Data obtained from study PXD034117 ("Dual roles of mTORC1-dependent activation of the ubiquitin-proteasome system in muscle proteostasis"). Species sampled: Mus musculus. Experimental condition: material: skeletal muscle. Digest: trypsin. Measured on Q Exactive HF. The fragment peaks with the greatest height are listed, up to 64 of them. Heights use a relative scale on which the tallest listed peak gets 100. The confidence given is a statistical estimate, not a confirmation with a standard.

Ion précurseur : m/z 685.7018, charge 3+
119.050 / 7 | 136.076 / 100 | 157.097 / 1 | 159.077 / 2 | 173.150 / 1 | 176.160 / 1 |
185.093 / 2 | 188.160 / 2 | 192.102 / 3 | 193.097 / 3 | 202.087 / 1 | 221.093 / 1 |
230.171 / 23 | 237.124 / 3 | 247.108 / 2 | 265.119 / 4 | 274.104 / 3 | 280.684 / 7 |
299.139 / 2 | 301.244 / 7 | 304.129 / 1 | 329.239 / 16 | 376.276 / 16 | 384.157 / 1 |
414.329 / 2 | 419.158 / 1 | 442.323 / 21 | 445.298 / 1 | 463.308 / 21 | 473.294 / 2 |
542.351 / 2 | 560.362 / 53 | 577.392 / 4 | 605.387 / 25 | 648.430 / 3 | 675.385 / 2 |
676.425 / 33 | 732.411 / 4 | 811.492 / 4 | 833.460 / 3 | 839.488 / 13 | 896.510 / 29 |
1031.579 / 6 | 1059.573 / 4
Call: [TMT6plex]-VLYAYGYYTGDPSK[TMT6plex] 99%
Molecular formula: C92[13C]8H145N17[15N]2O27
Precursor mass error: +3.4 ppm
Source protein: Glutathione S-transferase 3, mitochondrial (Mgst3, Q9CPU4)
Residues: 98-111
Taxon: Mus musculus
Precursor neutral mass: 2054.084 Da
Order not shown by the fragments: none
What each peak is:
119.050 / 7 "none" | 136.076 / 100 "immonium Y" | 157.097 / 1 "internal PS-CO" | 159.077 / 2 "internal TG" | 173.150 / 1 "none" | 176.160 / 1 "none" |
185.093 / 2 "internal PS" | 188.160 / 2 "none" | 192.102 / 3 "none" | 193.097 / 3 "internal YG-CO" | 202.087 / 1 "none" | 221.093 / 1 "internal YG" |
230.171 / 23 "cleaved tag" | 237.124 / 3 "internal YT-CO" | 247.108 / 2 "internal YT-H2O" | 265.119 / 4 "internal YT" | 274.104 / 3 "internal TGD" | 280.684 / 7 "y3(2+)" |
299.139 / 2 "none" | 301.244 / 7 "a1" | 304.129 / 1 "none" | 329.239 / 16 "b1" | 376.276 / 16 "y1" | 384.157 / 1 "internal YGY" |
414.329 / 2 "a2" | 419.158 / 1 "none" | 442.323 / 21 "b2" | 445.298 / 1 "y2-H2O" | 463.308 / 21 "y2" | 473.294 / 2 "none" |
542.351 / 2 "y3-H2O" | 560.362 / 53 "y3" | 577.392 / 4 "a3" | 605.387 / 25 "b3" | 648.430 / 3 "a4" | 675.385 / 2 "y4" |
676.425 / 33 "b4" | 732.411 / 4 "y5" | 811.492 / 4 "a5" | 833.460 / 3 "y6" | 839.488 / 13 "b5" | 896.510 / 29 "b6" |
1031.579 / 6 "a7" | 1059.573 / 4 "b7"